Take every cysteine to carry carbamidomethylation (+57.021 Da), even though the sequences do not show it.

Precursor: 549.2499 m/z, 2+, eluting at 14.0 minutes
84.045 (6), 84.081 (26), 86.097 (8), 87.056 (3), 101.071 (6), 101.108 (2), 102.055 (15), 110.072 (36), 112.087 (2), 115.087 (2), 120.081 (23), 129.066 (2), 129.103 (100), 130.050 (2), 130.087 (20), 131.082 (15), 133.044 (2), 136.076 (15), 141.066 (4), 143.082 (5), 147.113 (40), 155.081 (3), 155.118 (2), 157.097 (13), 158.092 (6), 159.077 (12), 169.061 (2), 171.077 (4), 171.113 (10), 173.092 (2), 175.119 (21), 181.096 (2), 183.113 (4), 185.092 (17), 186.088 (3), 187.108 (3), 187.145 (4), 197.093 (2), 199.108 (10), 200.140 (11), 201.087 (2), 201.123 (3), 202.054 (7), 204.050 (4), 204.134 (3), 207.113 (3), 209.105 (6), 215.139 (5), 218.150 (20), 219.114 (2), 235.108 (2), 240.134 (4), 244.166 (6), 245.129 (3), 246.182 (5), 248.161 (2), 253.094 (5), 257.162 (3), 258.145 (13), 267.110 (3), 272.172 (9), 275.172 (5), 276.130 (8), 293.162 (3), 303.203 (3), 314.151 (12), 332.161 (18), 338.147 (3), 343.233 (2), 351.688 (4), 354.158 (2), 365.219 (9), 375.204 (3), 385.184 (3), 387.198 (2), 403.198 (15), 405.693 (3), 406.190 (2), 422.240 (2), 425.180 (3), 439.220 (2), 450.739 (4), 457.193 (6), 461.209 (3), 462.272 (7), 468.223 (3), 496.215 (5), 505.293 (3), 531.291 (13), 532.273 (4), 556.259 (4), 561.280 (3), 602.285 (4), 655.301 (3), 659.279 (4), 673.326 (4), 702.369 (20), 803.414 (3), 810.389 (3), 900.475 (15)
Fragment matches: 147.113 [y1 +K], 439.220 [y3 +YE], 602.285 [y4 +Y], 673.326 [y5 +A], 810.389 [y6 +H], 405.693 [y6^2], 159.077 [b2 +SA], 425.180 [b4 +EH], 496.215 [b5 +A], 659.279 [b6 +Y], 129.103 [y1-H2O], 130.087 [y1-NH3], 258.145 [y2-H2O], 461.209 [y7-H2O^2], 141.066 [b2-H2O], 131.082 [a2], 468.223 [a5], 338.147 [internal AEH], 84.045 [Imm-E-H2O], 84.081 [Imm-K-NH3], 101.108 [Imm-K], 102.055 [Imm-E], 110.072 [Imm-H], 136.076 [Imm-Y]
Ranking: {"SAEHAYYEK": "confident, 99%"}
Modifications: none; Theoretical neutral mass: 1096.4825 Da; Mass error: +2.5 ppm; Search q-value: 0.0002; Protein: Saposin B-type domain-containing protein (CELE_F07G6.10, A3FPJ3); Position in protein: 46-54; Precursor neutral mass: 1096.485 Da; Order not fixed by the main ion series: S1-A2, Y7-E8

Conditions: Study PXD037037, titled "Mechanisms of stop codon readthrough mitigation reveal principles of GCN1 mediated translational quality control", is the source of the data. Organisms in this study: Caenorhabditis elegans and Homo sapiens. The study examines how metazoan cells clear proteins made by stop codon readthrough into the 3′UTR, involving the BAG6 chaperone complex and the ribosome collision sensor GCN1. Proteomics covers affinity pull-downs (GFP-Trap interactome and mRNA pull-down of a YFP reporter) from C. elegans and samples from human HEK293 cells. The protease used was trypsin. Instrument and fragmentation method: Q Exactive HF, HCD.